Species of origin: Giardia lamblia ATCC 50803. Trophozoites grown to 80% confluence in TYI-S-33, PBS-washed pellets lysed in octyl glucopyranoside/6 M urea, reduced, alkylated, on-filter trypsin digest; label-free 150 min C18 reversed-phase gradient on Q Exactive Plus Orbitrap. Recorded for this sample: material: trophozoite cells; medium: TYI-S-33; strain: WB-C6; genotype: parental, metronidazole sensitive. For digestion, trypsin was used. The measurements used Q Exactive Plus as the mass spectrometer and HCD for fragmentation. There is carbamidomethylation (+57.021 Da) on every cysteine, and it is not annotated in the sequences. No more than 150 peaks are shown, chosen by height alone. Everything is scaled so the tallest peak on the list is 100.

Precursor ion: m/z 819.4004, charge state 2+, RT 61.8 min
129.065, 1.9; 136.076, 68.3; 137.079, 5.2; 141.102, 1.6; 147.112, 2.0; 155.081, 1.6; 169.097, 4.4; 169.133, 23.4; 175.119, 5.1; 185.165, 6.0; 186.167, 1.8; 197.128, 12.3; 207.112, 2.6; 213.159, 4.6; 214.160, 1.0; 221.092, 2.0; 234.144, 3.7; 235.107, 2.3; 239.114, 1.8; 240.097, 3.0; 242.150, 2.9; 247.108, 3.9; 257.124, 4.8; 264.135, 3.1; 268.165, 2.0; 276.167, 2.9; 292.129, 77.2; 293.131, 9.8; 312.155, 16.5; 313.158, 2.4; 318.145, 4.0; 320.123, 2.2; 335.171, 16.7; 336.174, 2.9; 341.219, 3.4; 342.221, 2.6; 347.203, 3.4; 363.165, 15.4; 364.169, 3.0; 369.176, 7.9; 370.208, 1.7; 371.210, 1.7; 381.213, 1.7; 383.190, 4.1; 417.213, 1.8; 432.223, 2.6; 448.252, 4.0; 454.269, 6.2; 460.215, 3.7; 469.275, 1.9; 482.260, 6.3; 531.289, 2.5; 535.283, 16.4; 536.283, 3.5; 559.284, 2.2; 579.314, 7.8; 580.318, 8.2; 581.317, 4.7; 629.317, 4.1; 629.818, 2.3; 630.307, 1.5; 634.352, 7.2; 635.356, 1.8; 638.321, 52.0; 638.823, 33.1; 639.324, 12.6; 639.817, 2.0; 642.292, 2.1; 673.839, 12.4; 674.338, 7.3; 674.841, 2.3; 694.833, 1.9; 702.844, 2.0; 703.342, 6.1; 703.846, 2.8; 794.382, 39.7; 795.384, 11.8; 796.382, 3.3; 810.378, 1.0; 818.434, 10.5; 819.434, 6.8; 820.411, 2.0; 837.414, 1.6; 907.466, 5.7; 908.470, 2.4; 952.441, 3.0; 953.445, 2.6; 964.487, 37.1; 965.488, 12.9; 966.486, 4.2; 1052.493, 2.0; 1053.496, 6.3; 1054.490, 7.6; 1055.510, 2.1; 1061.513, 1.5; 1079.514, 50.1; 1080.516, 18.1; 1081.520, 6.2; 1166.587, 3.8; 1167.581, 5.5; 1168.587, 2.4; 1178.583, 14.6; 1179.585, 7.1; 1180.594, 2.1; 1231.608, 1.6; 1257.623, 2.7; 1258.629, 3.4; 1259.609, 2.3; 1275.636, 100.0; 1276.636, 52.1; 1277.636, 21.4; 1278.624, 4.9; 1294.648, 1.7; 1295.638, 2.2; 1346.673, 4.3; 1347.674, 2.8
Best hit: AGYAPVDGICVSTATR
Chance of being right: 99%
Not ruled out: none close
PTMs: only the fixed ones; Theoretical neutral mass: 1636.7879 Da; Share of listed intensity explained: 84%; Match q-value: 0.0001; Protein: VSP (GL50803_0041472, A8BBQ0); Location: 387-402; Taxon: Giardia intestinalis; Neutral mass: 1636.786 Da
Peak annotations: 175.119 y1, 276.167 y2, 347.203 y3, 448.252 y4, 535.283 y5, 634.352 y6, 794.382 y7, 907.466 y8, 964.487 y9, 1079.514 y10, 1178.583 y11, 1275.636 y12, 638.321 y12++, 1346.673 y13, 673.839 y13++, 129.065 b2, 292.129 b3, 363.165 b4, 460.215 b5, 559.284 b6, 1061.513 y10-H2O, 1257.623 y12-H2O, 629.317 y12-H2O++, 264.135 a3, 335.171 a4, 432.223 a5, 531.289 a6, 141.102 int(AP-CO), 169.097 int(AP), 169.133 int(PV-CO), 197.128 int(PV), 207.112 int(YA-CO), 221.092 int(GY), 235.107 int(YA), 268.165 int(APV), 312.155 int(PVD), 369.176 int(PVDG), 383.190 int(APVD), 482.260 int(PVDGI), 642.292 int(PVDGIC), 136.076 imm Y, 137.079 imm Y isotope, 293.131 b3 isotope, 313.158 int(PVD) isotope, 336.174 a4 isotope, 364.169 b4 isotope, 536.283 y5 isotope, 629.818 y12-H2O++ isotope, 635.356 y6 isotope, 638.823 y12++ isotope, 639.324 y12++ 2nd isotope, 674.338 y13++ isotope, 674.841 y13++ 2nd isotope, 795.384 y7 isotope, 796.382 y7 2nd isotope, 908.470 y8 isotope, 965.488 y9 isotope, 966.486 y9 2nd isotope, 1080.516 y10 isotope, 1081.520 y10 2nd isotope, 1179.585 y11 isotope, 1180.594 y11 2nd isotope, 1258.629 y12-H2O isotope, 1276.636 y12 isotope, 1277.636 y12 2nd isotope, 1347.674 y13 isotope